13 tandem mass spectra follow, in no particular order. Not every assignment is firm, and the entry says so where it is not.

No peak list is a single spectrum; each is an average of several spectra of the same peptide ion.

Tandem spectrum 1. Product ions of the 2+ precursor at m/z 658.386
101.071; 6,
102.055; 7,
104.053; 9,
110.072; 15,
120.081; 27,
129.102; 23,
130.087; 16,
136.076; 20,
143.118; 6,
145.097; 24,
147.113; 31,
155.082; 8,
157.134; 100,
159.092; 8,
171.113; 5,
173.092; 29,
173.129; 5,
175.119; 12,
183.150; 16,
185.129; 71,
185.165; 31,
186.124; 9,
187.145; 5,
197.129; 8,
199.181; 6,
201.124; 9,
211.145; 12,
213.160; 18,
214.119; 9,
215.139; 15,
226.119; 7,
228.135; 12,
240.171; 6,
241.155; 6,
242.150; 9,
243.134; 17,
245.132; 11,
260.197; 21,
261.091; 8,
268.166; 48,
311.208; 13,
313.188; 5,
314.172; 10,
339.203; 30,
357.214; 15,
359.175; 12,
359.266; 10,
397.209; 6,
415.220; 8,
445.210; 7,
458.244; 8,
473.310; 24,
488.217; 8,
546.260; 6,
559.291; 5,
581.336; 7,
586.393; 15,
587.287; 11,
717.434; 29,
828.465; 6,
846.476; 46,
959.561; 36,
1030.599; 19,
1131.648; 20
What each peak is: 147.113 is y1 +K; 260.197 is y2 +L; 359.266 is y3 +V; 473.310 is y4 +N; 586.393 is y5 +I; 717.434 is y6 +M; 846.476 is y7 +E; 959.561 is y8 +L; 1030.599 is y9 +A; 1131.648 is y10 +T; 185.129 is b2 +AL; 357.214 is b4 +TA; 129.102 is y1-H2O; 130.087 is y1-NH3; 828.465 is y7-H2O; 268.166 is b3-H2O; 339.203 is b4-H2O; 581.336 is b6-H2O; 157.134 is a2; 145.097 is internal TA-CO; 155.082 is internal TA-H2O; 173.092 is internal TA; 185.165 is internal VL-CO; 186.124 is internal NV-CO; 187.145 is internal LT-CO; 197.129 is internal LT-H2O; 213.160 is internal VL; 214.119 is internal NV; 215.139 is internal LT; 228.135 is internal IN; 243.134 is internal LE; 245.132 is internal MI; 261.091 is internal EM; 314.172 is internal ALE; 359.175 is internal MIN; 415.220 is internal TALE; 445.210 is internal ALEM; 458.244 is internal MINV; 488.217 is internal EMIN; 102.055 is Imm-E; 104.053 is Imm-M
Best match: ALTALEMINVLK 99%
Calculated mass: 1314.7581 Da

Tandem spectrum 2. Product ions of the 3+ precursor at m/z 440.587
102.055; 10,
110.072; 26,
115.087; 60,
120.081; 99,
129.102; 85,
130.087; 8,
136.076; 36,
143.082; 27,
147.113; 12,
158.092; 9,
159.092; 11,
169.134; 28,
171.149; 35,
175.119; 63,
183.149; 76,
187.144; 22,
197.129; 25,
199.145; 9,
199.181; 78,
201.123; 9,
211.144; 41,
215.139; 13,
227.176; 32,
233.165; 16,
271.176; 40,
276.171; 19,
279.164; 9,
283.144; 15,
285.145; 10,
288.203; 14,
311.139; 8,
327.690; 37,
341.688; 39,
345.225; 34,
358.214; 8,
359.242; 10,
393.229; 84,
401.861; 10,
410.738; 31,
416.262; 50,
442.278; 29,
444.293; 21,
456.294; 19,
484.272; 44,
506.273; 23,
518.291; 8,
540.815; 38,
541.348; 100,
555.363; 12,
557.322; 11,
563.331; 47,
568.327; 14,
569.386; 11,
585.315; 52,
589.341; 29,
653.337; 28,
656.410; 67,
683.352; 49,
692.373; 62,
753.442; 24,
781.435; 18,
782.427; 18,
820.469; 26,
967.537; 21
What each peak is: 175.119 is y1 +R; 288.203 is y2 +L; 359.242 is y3 +A; 416.262 is y4 +G; 563.331 is y5 +F; 692.373 is y6 +E; 820.469 is y7 +K; 410.738 is y7 2+; 967.537 is y8 +F; 484.272 is y8 2+; 540.815 is y9 2+ +L; 589.341 is y10 2+ +P; 393.229 is y10 3+; 143.082 is b2 +AA; 158.092 is y1-NH3; 271.176 is y2-NH3; 115.087 is a2; 358.214 is internal PLF; 518.291 is internal LFKE; 102.055 is Imm-E; 120.081 is Imm-F
Best match: AAPLFKEFGALR 99%
Calculated mass: 1318.7398 Da

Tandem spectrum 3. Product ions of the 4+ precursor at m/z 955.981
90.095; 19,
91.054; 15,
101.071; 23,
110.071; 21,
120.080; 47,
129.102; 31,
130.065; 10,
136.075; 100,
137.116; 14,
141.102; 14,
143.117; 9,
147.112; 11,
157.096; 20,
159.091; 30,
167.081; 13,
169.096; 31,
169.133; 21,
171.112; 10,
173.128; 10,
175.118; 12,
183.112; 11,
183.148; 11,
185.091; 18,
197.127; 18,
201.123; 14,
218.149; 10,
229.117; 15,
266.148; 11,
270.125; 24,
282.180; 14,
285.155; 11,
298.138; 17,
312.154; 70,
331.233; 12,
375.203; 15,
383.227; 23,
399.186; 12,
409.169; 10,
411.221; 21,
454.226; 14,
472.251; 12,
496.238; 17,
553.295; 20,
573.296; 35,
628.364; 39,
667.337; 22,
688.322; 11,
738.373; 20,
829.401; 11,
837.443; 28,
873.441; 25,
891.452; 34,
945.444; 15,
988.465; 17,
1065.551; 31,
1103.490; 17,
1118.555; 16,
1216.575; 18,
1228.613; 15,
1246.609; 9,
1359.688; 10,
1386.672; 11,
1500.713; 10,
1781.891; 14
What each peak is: 147.112 is y1 +K; 218.149 is y2 +A; 331.233 is y3 +I; 628.364 is y6 +PAE; 945.444 is y9 +SDD; 129.102 is y1-H2O; 201.123 is y2-NH3; 183.112 is b2-NH3; 738.373 is b7-NH3; 298.138 is internal PAE; 375.203 is internal GAFV; 411.221 is internal PAEI; 101.071 is Imm-Q; 120.080 is Imm-F; 136.075 is Imm-Y; 159.091 is Imm-W
Best match: AKKQDPSGAFVWTTYAALQSLQAGLN(deam)QSDDPAEIAK 60%

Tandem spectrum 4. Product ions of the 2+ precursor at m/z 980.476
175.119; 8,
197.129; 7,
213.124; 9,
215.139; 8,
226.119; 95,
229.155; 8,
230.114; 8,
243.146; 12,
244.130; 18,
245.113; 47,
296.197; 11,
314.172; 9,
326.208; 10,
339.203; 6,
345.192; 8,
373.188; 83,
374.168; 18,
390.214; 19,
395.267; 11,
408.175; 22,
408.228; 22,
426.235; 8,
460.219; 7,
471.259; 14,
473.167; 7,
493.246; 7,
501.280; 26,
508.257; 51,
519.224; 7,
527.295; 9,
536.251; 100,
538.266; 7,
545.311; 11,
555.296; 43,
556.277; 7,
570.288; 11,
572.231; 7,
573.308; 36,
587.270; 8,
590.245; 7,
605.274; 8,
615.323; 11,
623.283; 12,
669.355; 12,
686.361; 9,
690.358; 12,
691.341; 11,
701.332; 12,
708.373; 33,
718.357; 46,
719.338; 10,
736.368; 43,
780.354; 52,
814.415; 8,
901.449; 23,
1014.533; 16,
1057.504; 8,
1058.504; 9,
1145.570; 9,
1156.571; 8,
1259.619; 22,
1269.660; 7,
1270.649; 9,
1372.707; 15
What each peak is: 175.119 is y1 +R; 501.280 is y4 +PQT; 615.323 is y5 +N; 686.361 is y6 +A; 814.415 is y7 +Q; 901.449 is y8 +S; 1014.533 is y9 +L; 1145.570 is y10 +M; 230.114 is b3 +AAS; 587.270 is b6 +EEV
Best match: AASEEVIN(deam)MLSQANPQTR 90%
Calculated mass: 1958.9368 Da

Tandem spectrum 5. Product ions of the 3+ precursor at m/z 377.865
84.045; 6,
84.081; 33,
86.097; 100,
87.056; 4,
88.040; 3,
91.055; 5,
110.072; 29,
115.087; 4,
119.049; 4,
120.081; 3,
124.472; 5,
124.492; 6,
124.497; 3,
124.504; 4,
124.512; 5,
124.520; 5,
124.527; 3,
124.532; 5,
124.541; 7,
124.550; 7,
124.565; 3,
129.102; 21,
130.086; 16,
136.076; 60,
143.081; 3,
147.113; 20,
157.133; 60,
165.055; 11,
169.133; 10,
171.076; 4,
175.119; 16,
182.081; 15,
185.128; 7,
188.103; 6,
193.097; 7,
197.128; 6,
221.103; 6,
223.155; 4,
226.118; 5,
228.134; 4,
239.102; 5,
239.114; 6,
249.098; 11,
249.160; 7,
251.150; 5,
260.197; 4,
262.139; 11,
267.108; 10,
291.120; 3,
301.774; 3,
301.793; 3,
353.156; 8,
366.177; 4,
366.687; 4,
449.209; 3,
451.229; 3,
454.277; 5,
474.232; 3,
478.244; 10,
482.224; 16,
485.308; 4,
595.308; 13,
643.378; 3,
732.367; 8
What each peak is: 147.113 is y1 +K; 262.139 is y2 +D; 482.224 is y4 +GY; 595.308 is y5 +I; 732.367 is y6 +H; 366.687 is y6 2+; 474.232 is y8 2+ +NT; 185.128 is b2 +AL; 129.102 is y1-H2O; 130.086 is y1-NH3; 157.133 is a2; 221.103 is internal TH-H2O; 223.155 is internal HI-CO; 228.134 is internal LN; 239.114 is internal TH; 251.150 is internal HI; 353.156 is internal NTH; 449.209 is internal IGYD; 84.081 is Imm-K-NH3; 86.097 is Imm-L/I; 87.056 is Imm-N; 88.040 is Imm-D; 110.072 is Imm-H; 136.076 is Imm-Y
Best match: ALNTHIGYDK 99%
Calculated mass: 1130.5720 Da

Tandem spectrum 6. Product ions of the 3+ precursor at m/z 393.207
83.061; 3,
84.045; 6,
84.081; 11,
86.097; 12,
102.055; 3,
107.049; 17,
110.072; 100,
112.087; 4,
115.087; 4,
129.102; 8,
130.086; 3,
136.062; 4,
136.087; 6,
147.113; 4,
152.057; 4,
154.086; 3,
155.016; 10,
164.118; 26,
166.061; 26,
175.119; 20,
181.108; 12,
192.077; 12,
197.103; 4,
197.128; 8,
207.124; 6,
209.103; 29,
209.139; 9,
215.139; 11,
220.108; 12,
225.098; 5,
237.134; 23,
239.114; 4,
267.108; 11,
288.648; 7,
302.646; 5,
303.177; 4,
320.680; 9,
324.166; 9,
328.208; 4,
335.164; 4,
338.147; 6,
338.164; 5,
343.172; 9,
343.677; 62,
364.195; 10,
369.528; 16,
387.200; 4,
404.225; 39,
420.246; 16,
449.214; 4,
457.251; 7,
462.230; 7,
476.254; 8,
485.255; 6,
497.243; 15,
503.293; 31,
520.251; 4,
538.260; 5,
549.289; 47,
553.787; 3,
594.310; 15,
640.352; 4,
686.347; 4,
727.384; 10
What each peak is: 175.119 is y1 +R; 303.177 is y2 +Q; 404.225 is y3 +T; 503.293 is y4 +V; 640.352 is y5 +H; 320.680 is y5 2+; 727.384 is y6 +S; 364.195 is y6 2+; 485.255 is y8 2+ +EI; 553.787 is y9 2+ +H; 369.528 is y9 3+; 209.103 is b2 +AH; 338.147 is b3 +E; 538.260 is b5 +IS; 338.164 is b6 2+ +H; 476.254 is y8-H2O 2+; 520.251 is b5-H2O; 181.108 is a2; 387.200 is prec-H2O 3+; 197.103 is internal SH-CO; 209.139 is internal HV-CO; 225.098 is internal SH; 237.134 is internal HV; 239.114 is internal HE-CO; 267.108 is internal HE; 324.166 is internal SHV; 84.045 is Imm-E-H2O; 86.097 is Imm-L/I; 102.055 is Imm-E; 110.072 is Imm-H; 112.087 is Imm-R-NH3
Best match: AHEISHVTQR 99%
Calculated mass: 1176.6000 Da

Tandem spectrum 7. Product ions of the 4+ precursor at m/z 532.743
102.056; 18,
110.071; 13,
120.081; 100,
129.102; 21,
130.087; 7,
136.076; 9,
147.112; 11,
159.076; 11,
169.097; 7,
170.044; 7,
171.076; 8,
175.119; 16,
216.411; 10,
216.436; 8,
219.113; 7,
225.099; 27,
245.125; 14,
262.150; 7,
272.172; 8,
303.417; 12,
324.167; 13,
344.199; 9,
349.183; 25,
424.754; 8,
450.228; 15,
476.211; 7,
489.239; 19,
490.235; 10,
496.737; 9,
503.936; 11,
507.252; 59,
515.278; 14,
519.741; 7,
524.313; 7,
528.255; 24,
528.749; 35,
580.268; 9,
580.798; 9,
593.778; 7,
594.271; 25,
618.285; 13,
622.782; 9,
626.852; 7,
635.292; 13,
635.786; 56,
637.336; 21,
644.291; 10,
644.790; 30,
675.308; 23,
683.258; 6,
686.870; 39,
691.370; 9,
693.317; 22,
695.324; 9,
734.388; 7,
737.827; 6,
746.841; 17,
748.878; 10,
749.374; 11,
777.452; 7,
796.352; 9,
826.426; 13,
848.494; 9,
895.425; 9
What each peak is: 175.119 is y1 +R; 262.150 is y2 +S; 349.183 is y3 +S; 450.228 is y4 +T; 507.252 is y5 +G; 693.317 is y7 +GE; 618.285 is y17 3+; 826.426 is b8; 528.749 is b10 2+ +N(deam)D; 594.271 is b11 2+ +M; 644.790 is b12 2+ +T; 746.841 is b14 2+ +FG; 245.125 is y2-NH3; 489.239 is y5-H2O; 490.235 is y5-NH3; 675.308 is y7-H2O; 519.741 is b10-H2O 2+; 635.786 is b12-H2O 2+; 737.827 is b14-H2O 2+; 159.076 is internal GT; 225.099 is internal SH; 102.056 is Imm-E; 110.071 is Imm-H; 120.081 is Imm-F
Best match: AGFRLGSHN(deam)DMTFGEGTSSR 99%
Calculated mass: 2126.9440 Da

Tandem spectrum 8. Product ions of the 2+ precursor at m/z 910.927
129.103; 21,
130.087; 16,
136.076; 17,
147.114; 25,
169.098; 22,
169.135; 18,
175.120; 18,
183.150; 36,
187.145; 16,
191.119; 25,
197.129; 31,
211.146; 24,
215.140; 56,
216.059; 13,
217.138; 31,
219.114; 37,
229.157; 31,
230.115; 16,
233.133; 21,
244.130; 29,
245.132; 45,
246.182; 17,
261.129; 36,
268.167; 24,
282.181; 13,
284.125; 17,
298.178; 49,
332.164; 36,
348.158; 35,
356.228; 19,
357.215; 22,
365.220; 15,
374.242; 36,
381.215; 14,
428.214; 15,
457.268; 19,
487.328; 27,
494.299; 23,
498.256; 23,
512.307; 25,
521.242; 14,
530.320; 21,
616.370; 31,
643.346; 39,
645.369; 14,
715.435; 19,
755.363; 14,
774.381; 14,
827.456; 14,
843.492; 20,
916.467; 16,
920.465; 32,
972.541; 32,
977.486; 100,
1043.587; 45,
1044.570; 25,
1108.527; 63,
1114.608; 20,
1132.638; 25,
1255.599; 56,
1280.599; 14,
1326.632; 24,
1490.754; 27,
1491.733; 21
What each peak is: 175.120 is y1 +R; 645.369 is y7; 920.465 is y10 +GSM; 977.486 is y11 +G; 1108.527 is y12 +M; 1255.599 is y13 +F; 1326.632 is y14 +A; 219.114 is b2 +AF; 348.158 is b3 +E; 191.119 is a2; 244.130 is internal GSV
Best match: AFEFAFMGGSMGSVVGAR 99%
Calculated mass: 1819.8386 Da

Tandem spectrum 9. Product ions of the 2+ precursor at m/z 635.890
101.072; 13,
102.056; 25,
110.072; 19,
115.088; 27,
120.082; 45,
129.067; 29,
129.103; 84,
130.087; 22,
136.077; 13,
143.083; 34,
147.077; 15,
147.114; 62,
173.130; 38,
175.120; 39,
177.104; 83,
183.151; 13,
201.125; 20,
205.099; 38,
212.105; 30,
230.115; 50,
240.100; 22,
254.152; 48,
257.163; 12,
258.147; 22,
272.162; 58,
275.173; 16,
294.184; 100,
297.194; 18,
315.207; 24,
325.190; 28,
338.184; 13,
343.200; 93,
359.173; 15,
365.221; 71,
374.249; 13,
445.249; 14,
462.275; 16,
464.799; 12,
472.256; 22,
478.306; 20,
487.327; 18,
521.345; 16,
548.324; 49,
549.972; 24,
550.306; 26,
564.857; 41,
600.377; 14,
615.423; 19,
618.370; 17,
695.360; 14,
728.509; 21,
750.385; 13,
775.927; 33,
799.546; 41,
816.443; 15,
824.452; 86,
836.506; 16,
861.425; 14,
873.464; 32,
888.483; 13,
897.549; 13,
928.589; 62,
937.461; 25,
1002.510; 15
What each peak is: 147.114 is y1 +K; 275.173 is y2 +Q; 487.327 is y4 +IV; 615.423 is y5 +K; 728.509 is y6 +L; 799.546 is y7 +A; 928.589 is y8 +E; 464.799 is y8 2+; 521.345 is y9 2+ +I; 564.857 is y10 2+ +S; 600.377 is y11 2+ +A; 143.083 is b2 +AA; 230.115 is b3 +S; 343.200 is b4 +I; 897.549 is b9; 129.103 is y1-H2O; 130.087 is y1-NH3; 257.163 is y2-H2O; 258.147 is y2-NH3; 212.105 is b3-H2O; 325.190 is b4-H2O; 115.088 is a2; 315.207 is a4; 254.152 is internal ASI-H2O; 272.162 is internal ASI; 101.072 is Imm-Q; 102.056 is Imm-E
Best match: AASIEALKIVQK 99%
Calculated mass: 1269.7656 Da

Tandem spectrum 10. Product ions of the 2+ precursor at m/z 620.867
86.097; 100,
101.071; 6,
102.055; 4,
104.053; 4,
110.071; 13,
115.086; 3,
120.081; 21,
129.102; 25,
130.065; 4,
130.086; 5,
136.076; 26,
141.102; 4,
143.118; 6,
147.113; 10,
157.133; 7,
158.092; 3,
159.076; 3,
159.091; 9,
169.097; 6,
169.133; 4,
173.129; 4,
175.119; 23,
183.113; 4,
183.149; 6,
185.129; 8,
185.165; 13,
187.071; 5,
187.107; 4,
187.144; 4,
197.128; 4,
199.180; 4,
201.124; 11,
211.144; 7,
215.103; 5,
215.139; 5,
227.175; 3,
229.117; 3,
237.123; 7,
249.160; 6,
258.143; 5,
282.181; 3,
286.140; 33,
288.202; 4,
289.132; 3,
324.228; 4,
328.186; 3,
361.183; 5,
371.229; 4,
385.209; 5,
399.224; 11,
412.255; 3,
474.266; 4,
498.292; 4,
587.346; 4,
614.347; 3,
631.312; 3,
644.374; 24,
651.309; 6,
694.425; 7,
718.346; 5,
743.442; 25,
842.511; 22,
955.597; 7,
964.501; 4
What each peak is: 175.119 is y1 +R; 361.183 is y3 +GE; 474.266 is y4 +I; 587.346 is y5 +L; 644.374 is y6 +G; 743.442 is y7 +V; 842.511 is y8 +V; 955.597 is y9 +I; 187.071 is b2 +AD; 286.140 is b3 +V; 399.224 is b4 +I; 498.292 is b5 +V; 158.092 is y1-NH3; 159.076 is a2; 258.143 is a3; 371.229 is a4; 187.107 is internal DV-CO; 199.180 is internal LI-CO; 215.103 is internal DV; 227.175 is internal LI; 328.186 is internal DVI; 86.097 is Imm-L/I; 102.055 is Imm-E
Best match: ADVIVVGLIGER 99%
Calculated mass: 1239.7187 Da

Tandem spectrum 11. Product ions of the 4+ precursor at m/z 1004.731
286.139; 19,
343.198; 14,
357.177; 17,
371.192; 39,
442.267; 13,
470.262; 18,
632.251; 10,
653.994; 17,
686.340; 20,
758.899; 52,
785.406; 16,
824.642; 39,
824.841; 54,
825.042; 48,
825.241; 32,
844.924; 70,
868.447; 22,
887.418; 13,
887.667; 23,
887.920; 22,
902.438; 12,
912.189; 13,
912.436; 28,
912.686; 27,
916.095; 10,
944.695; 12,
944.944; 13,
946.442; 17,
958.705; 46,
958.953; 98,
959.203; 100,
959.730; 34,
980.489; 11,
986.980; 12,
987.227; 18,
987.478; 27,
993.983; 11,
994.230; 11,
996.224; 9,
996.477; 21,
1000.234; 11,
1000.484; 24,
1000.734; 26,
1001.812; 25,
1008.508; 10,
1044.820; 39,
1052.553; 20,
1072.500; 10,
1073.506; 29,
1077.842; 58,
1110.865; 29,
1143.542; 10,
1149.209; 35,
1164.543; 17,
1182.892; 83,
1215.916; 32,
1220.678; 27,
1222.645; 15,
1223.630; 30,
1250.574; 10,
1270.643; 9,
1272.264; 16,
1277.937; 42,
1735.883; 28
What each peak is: 946.442 is y9; 758.899 is y14 2+; 844.924 is y16 2+ +GD; 902.438 is y17 2+ +N(deam); 980.489 is y18 2+ +R; 653.994 is y18 3+; 916.095 is y24 3+; 1001.812 is y26 3+ +KE; 1044.820 is y27 3+ +E; 1077.842 is y28 3+ +V; 1110.865 is y29 3+ +V; 1149.209 is y30 3+ +D; 1182.892 is y31 3+ +T; 1215.916 is y32 3+ +V; 1277.937 is y34 3+ +GE; 958.705 is y34 4+; 986.980 is y35 4+ +I; 371.192 is b4; 470.262 is b5 +V; 686.340 is b7 +TD; 785.406 is b8 +V; 1270.643 is b12; 1164.543 is b20 2+; 1250.574 is b22 2+ +GD; 343.198 is a4; 442.267 is a5; 1000.234 is prec-H2O 4+; 1000.484 is prec-NH3 4+; 286.139 is internal GEV; 958.953 is y34 4+ isotope; 959.203 is y34 4+ 2nd isotope; 987.227 is y35 4+ isotope; 987.478 is y35 4+ 2nd isotope; 1000.734 is prec-NH3 4+ isotope
Best match: AIGEVTDVVEKEMYTFEDRN(deam)GDSLTLRPEGTAGC(cam)VR 90%
Calculated mass: 4014.8939 Da

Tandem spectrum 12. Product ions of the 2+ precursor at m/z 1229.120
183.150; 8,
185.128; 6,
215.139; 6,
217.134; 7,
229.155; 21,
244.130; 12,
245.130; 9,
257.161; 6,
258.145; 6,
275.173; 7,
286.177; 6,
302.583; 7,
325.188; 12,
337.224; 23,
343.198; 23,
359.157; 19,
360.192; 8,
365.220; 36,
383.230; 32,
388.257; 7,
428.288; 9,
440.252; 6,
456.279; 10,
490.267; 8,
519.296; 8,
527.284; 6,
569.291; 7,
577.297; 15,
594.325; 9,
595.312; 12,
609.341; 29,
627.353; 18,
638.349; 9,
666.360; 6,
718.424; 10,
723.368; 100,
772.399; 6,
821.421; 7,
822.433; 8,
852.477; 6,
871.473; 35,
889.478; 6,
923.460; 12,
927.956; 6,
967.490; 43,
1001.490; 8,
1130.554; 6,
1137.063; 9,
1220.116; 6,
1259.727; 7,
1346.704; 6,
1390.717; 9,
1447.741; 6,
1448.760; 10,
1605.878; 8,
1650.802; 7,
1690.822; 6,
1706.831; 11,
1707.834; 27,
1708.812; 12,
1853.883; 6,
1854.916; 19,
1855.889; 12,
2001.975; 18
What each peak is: 275.173 is y2 +QK; 388.257 is y3 +I; 519.296 is y4 +M; 718.424 is y6 +AK; 1448.760 is y13; 1650.802 is y15 +SD; 1707.834 is y16 +G; 1854.916 is y17 +F; 927.956 is y17 2+; 2001.975 is y18 +F; 1001.490 is y18 2+; 1137.063 is y21 2+ +TGI; 185.128 is b2 +AI; 286.177 is b3 +T; 343.198 is b4 +G; 456.279 is b5 +I; 257.161 is y2-H2O; 258.145 is y2-NH3; 1690.822 is y16-NH3; 325.188 is b4-H2O; 428.288 is a5; 1220.116 is prec-H2O 2+; 1708.812 is y16 isotope; 1855.889 is y17 isotope
Best match: AITGIFFGSDTGNTEN(deam)IAKMIQK 55% / AITGIFFGSDTGN(deam)TENIAKMIQK 45%
Too few site-determining ions to place the modification firmly.

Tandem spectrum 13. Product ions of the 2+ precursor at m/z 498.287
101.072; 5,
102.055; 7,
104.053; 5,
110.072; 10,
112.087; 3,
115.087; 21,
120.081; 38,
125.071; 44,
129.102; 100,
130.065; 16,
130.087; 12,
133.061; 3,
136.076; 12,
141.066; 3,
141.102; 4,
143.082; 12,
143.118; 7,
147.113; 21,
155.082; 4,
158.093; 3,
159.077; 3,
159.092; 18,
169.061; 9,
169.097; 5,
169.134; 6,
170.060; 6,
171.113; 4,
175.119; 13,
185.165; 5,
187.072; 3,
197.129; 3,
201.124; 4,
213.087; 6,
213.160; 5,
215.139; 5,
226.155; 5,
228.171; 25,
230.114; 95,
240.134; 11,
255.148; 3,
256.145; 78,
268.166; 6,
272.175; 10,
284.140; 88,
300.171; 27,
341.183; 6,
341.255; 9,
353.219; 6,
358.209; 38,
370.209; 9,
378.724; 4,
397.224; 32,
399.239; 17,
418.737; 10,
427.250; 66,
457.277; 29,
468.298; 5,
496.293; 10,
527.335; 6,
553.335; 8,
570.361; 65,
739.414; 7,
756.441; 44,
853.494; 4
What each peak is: 133.061 is y1 +N; 230.114 is y2 +P; 358.209 is y3 +K; 457.277 is y4 +V; 570.361 is y5 +L; 756.441 is y6 +W; 378.724 is y6 2+; 853.494 is y7 +P; 427.250 is y7 2+; 143.082 is b2 +AA; 240.134 is b3 +P; 213.087 is y2-NH3; 341.183 is y3-NH3; 553.335 is y5-NH3; 739.414 is y6-NH3; 370.209 is y6-NH3 2+; 418.737 is y7-NH3 2+; 125.071 is b2-H2O; 115.087 is a2; 141.102 is internal AP-CO; 169.097 is internal AP; 185.165 is internal LV-CO; 213.160 is internal LV; 226.155 is internal KP; 228.171 is internal VK; 256.145 is internal PW-CO; 272.175 is internal WL-CO; 284.140 is internal PW; 300.171 is internal WL; 341.255 is internal LVK; 397.224 is internal PWL; 399.239 is internal WLV; 496.293 is internal PWLV; 527.335 is internal WLVK; 159.092 is Imm-W
Best match: AAPWLVKPN 99%
Calculated mass: 994.5600 Da

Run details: The specimen is from Escherichia coli. The data were collected using HCD fragmentation.